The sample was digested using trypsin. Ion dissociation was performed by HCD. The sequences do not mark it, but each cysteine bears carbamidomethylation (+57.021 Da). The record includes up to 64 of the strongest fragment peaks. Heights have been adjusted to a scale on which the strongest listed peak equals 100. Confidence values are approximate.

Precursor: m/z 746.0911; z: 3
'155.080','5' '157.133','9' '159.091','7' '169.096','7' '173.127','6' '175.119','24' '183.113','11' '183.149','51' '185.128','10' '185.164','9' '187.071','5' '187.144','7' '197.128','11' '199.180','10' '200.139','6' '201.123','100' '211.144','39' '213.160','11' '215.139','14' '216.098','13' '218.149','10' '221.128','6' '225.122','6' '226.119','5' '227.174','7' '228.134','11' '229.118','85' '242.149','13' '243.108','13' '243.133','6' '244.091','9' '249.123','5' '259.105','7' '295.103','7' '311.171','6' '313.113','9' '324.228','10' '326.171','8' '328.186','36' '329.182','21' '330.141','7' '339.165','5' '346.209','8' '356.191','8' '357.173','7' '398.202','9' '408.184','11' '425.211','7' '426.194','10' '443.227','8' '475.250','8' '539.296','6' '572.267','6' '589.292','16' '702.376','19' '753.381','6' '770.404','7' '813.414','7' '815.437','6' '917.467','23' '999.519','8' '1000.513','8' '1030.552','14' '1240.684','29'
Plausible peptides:
* DLVLSNGALIPLLSQLNEQAK | 0.99
Modifications: none
Calculated mass: 2235.2474 Da
Precursor mass error: +1.8 ppm
Share of listed intensity explained: 75%
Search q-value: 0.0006
Assigned peaks: 201.123 [a2], 229.118 [b2], 183.149 [internal IP-CO], 211.144 [internal IP], 328.186 [b3], 1240.684 [y11], 917.467 [y8], 329.182 [y3-NH3], 702.376 [y6], 589.292 [y5], 1030.552 [y9], 242.149 [internal QL], 216.098 [internal SQ], 243.108 [internal NGA], 213.160 [internal LV], 228.134 [internal LN], 218.149 [y2], 185.128 [internal AL], 199.180 [internal LI-CO], 324.228 [internal LIP], 185.164 [internal LV-CO], 157.133 [internal AL-CO], 244.091 [internal NE], 443.227 [internal SQLN], 475.250 [y4], 346.209 [y3], 356.191 [internal QLN], 259.105 [internal SNG], 330.141 [internal SNGA], 357.173 [internal LNE], 813.414 [y7-NH3], 227.174 [internal LI], 770.404 [b8], 572.267 [y5-NH3], 200.139 [y2-H2O], 753.381 [b8-NH3], 339.165 [internal LNE-H2O]